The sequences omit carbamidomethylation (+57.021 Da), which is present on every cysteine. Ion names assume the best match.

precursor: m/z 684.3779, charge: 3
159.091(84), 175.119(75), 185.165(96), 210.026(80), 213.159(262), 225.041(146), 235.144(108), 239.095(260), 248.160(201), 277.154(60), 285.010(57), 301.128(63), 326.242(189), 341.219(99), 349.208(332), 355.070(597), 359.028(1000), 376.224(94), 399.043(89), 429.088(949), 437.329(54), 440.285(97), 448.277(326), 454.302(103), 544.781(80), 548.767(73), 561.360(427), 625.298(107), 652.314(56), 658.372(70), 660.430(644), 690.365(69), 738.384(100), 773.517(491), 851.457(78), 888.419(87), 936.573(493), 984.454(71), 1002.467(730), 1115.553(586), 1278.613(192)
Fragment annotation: {"248.160": "y2+ +TK", "349.208": "y3+ +T", "448.277": "y4+ +V", "561.360": "y5+ +L", "660.430": "y6+ +V", "773.517": "y7+ +L", "936.573": "y8+ +Y", "888.419": "b7+", "1002.467": "b8+ +N", "1115.553": "b9+ +I", "1278.613": "b10+ +Y", "984.454": "b8-H2O+", "235.144": "a2+", "185.165": "internal-LV-CO", "213.159": "internal-LV", "277.154": "internal-IY", "301.128": "internal-YH", "326.242": "internal-LVL", "376.224": "internal-YLV"}
Best match: YVYHPLDNIYLVLVTTK (confidence 0.99)
PTMs: none; Molecular formula: C99H151N21O26; Mass error: -1.0 ppm; Intensity explained: 56%; Cleavages seen: 9 of 16

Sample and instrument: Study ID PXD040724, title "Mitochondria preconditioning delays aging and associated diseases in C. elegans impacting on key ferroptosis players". Organism(s): Caenorhabditis elegans. Sample details: material: whole worms; extract: tryptic digest of worm lysate. The protein sample was treated with trypsin for digestion. Spectra from Q Exactive.